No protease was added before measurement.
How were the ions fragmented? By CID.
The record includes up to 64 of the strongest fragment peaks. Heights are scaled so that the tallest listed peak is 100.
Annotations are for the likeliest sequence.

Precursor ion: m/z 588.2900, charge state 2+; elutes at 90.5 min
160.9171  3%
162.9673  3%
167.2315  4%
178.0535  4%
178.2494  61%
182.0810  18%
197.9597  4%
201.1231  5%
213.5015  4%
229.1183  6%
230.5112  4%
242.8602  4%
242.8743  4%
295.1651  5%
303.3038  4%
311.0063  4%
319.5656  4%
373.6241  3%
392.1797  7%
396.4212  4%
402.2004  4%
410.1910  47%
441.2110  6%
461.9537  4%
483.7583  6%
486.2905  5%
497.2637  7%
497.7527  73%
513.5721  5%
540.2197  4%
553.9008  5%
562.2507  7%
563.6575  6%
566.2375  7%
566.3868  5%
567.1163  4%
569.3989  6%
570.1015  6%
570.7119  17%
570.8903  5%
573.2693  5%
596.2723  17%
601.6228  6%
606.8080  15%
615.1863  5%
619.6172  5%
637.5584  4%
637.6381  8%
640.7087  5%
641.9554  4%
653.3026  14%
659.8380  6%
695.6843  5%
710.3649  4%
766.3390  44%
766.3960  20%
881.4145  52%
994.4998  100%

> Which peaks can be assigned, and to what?
182.0810  y1 +Y
295.1651  y2 +L
410.1910  y3 +D
540.2197  b4
653.3026  b5 +L
881.4145  b7 +LD
441.2110  b7++
994.4998  b8 +L
497.7527  b8++
392.1797  y3-H2O
201.1231  LD-CO internal
229.1183  LD internal

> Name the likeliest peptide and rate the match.
HTDWLLDLY (0.99)